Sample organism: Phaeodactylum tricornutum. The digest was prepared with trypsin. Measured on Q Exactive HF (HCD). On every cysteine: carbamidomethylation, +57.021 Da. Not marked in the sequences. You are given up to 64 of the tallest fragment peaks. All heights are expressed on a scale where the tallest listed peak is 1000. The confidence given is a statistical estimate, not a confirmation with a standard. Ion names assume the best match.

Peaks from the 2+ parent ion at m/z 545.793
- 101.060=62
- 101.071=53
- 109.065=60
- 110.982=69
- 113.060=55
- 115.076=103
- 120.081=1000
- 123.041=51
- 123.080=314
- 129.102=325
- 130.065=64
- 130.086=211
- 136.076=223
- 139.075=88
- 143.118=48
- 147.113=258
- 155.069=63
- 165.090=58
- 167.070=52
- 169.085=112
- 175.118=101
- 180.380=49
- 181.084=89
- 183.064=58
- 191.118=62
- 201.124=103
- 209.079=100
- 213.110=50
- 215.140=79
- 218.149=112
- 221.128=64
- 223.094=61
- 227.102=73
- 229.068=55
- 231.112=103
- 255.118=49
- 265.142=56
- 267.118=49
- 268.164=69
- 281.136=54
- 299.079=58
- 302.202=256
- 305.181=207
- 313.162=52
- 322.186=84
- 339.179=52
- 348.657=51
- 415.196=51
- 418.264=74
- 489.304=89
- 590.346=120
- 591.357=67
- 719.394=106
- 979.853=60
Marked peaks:
y1 +K	147.113
y2 +A	218.149
y3 +S	305.181
y4 +L	418.264
y5 +A	489.304
y6 +T	590.346
y7 +E	719.394
y1-H2O	129.102
y1-NH3	130.086
y2-NH3	201.124
a2	231.112
imm. Q	101.071
imm. F	120.081
Plausible peptides: {"[-17.0265]-QFLETALSAK": "very strong, 99%"}
Calculated monoisotopic mass: 1089.5706 Da; Bond coverage: 7 of 9; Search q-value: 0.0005; Protein match: Uncharacterized protein (PHATRDRAFT_49212, B7G9U8); Residues: 341-350; Precursor neutral mass: 1089.571 Da; Order not fixed by the main ion series: Q1-L3